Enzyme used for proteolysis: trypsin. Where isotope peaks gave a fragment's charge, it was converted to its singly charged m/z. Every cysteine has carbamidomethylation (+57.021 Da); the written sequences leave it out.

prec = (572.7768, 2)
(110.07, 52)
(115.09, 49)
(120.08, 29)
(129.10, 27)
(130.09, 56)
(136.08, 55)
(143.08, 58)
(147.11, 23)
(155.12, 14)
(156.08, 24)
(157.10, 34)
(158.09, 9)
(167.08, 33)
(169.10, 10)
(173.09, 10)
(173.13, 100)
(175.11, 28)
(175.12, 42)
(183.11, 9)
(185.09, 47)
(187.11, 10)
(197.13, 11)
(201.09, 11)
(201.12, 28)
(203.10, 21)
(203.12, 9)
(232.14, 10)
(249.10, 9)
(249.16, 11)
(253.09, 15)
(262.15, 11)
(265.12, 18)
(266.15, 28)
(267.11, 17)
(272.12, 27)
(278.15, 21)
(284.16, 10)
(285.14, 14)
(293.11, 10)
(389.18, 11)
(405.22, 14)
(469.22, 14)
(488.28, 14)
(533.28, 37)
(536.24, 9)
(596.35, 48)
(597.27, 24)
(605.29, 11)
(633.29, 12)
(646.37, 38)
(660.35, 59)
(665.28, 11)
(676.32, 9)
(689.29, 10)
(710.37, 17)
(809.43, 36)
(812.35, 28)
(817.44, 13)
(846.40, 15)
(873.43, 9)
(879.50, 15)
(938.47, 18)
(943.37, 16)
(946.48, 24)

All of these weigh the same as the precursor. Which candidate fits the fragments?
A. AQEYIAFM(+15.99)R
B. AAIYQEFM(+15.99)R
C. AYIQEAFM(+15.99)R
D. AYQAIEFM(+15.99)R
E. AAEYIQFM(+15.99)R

Candidate E: AAEYIQFM(+15.99)R.

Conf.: 99%
Identified fragments: b2 (143.08) | immonium Y (136.08) | a2 (115.09) | y1 (175.12) | y5-CH4SO (646.37) | y4-CH4SO (533.28) | y6-CH4SO (809.43) | immonium F (120.08) | b3 (272.12) | y7-CH4SO (938.47) | y5 (710.37) | y3 (469.22) | y3-CH4SO (405.22) | y6 (873.43) | y1-NH3 (158.09) | b6 (676.32)